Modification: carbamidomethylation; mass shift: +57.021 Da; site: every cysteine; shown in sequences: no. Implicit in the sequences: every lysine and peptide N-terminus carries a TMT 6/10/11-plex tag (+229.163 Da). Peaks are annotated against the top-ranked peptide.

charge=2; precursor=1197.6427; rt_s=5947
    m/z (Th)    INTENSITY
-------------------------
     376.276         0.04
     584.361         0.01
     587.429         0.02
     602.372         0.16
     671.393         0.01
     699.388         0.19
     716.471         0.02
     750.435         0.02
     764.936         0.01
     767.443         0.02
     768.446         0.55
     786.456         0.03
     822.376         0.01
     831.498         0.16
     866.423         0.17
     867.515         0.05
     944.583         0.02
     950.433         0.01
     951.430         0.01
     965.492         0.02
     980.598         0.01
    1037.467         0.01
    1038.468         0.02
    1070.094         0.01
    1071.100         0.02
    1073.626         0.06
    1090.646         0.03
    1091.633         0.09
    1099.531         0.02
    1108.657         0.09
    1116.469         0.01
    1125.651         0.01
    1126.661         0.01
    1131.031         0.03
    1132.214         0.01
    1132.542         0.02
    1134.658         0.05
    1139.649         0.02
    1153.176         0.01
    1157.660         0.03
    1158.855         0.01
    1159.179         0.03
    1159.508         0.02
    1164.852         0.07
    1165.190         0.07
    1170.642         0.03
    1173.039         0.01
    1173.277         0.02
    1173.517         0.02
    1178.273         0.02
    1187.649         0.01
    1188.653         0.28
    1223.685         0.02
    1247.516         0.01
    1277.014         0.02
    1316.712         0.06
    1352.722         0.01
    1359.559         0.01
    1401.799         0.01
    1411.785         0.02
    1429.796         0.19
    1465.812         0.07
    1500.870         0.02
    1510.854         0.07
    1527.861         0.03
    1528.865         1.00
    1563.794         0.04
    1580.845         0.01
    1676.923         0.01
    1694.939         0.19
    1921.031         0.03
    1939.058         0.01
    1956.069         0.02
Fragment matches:
376.276 → y1
602.372 → y3
866.423 → y5
965.492 → y6
1563.794 → y11
587.429 → b1
716.471 → b2
831.498 → b3
944.583 → b4
1073.626 → b5
1188.653 → b6
1316.712 → b7
1429.796 → b8
1528.865 → b9
764.936 → b9++
584.361 → y3-H2O
671.393 → y4-H3PO4
768.446 → y5-H3PO4
867.515 → y6-H3PO4
980.598 → y7-H3PO4
1108.657 → y8-H3PO4
1223.685 → y9-H3PO4
1352.722 → y10-H3PO4
1465.812 → y11-H3PO4
1580.845 → y12-H3PO4
1170.642 → b6-H2O
1411.785 → b8-H2O
1510.854 → b9-H2O
1694.939 → b11-H3PO4
1921.031 → b13-H3PO4
1401.799 → a8
1500.870 → a9
Candidate peptides:
1. KEDLEDQIVPS[+79.9663]PEK: 99%
Molecular formula: C94[13C]12H176N20[15N]3O36P; Theoretical neutral mass: 2393.2700 Da; Precursor error: +0.4 ppm; Matched intensity: 76%; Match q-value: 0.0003; Protein's organism: Plasmodium falciparum; Neutral mass: 2393.271 Da

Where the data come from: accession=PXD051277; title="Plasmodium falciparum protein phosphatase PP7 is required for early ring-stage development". The sample comes from Plasmodium falciparum 3D7. Digestion protease: trypsin. Instrument: Orbitrap Eclipse (fragmentation by CID).